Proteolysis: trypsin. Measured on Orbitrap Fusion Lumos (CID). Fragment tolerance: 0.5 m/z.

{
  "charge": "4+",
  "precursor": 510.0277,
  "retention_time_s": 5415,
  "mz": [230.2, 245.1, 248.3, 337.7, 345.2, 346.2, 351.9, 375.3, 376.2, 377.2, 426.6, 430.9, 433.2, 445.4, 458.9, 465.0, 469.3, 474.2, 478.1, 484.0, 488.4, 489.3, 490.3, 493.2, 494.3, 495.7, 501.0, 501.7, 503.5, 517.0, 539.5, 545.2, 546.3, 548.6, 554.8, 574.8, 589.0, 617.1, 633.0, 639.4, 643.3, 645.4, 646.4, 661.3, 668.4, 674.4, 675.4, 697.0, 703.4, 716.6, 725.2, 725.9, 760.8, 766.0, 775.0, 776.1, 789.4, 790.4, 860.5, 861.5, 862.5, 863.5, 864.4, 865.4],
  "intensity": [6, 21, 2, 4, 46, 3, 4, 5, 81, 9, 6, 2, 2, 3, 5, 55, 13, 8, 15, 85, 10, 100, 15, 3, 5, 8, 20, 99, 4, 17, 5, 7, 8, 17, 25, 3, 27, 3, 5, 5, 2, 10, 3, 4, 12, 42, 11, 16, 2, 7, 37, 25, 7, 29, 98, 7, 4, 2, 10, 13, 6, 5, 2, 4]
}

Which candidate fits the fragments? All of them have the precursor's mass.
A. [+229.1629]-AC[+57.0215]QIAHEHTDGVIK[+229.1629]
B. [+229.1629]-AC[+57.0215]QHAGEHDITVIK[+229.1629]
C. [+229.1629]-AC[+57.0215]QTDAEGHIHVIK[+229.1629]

Choice A ([+229.1629]-AC[+57.0215]QIAHEHTDGVIK[+229.1629]). For the b and y ions, the match counts are 20 for A, 15 for B and 14 for C.

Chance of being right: 99%
Assignments:
489.3 → y2
775.0 → b12^2
484.0 → b11^3 or y11^3
376.2 → y1
465.0 → b10^3
725.2 → b11^2 or y11^2
766.0 → b12-18^2
589.0 → b8^2
554.8 → b13^3
245.1 → y2^2
517.0 → b12^3
697.0 → b10^2
490.3 → y2 isotope
861.5 → y6
668.4 → y10^2
645.4 → y4
377.2 → y1 isotope
862.5 → y6 isotope
633.0 → y9^2
639.4 → b9^2
646.4 → y4 isotope
433.2 → a2